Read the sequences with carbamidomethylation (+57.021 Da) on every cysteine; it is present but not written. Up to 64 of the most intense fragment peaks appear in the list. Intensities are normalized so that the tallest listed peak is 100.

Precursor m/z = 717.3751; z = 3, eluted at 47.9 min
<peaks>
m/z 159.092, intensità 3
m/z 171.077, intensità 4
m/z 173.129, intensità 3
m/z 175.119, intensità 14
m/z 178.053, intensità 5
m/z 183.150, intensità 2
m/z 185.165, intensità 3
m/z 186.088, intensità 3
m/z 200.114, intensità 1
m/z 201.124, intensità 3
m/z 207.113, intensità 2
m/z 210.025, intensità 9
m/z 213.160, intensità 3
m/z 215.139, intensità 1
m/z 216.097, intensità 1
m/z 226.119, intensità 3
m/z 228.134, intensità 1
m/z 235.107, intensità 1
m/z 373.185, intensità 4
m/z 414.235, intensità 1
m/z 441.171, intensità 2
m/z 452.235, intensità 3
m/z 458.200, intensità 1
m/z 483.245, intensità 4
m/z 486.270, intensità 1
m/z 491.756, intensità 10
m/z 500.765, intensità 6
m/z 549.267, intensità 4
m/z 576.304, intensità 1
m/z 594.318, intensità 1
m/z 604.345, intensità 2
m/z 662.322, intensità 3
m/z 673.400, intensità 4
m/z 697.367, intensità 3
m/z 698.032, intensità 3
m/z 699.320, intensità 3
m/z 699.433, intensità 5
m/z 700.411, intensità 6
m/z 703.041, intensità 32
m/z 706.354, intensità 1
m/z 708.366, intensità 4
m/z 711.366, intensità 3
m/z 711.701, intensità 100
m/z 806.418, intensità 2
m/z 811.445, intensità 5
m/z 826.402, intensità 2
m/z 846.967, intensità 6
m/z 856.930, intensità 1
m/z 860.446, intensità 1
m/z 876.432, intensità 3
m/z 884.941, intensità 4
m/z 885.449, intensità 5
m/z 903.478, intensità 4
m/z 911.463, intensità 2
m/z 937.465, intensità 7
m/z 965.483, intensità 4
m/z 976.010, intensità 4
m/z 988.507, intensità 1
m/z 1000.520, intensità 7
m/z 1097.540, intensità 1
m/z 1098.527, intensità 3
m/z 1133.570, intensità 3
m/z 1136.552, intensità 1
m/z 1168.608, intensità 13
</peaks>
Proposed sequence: [Carbamyl]-REEAPSLRPAPPPISGGGYR - 90%
Modified residues: carbamylation on the N-terminus
Theoretical neutral mass: 2149.1028 Da
Share of listed intensity explained: 60%
Species: Homo sapiens
Measured neutral mass: 2149.103 Da
Residues the ladder does not order: P5-L7, P9-A10, P13-Y19
Peaks accounted for: 173.129 -> internal-SL-CO, 175.119 -> y1, 200.114 -> b1, 201.124 -> internal-SL, 441.171 -> b3-NH3, 452.235 -> y9++, 458.200 -> b3, 483.245 -> b8-NH3++, 491.756 -> b8++, 500.765 -> y10++, 576.304 -> y12-NH3++, 711.366 -> p-H2O+++, 711.701 -> p-NH3+++, 806.418 -> y8, 811.445 -> y16++, 826.402 -> b7, 846.967 -> y17++, 885.449 -> y9-H2O, 903.478 -> y9, 965.483 -> b8-NH3, 976.010 -> y19++, 988.507 -> b19++, 1000.520 -> y10, 1133.570 -> b10-NH3, 1168.608 -> y12

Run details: The analysed material came from Homo sapiens. Experimental condition: material: lung tissue; clinical group: lung adenocarcinoma tumor; method: nanoLC-MS/MS, Q Exactive Plus, data-dependent, label-free. Enzyme: trypsin. Fragmentation technique: HCD.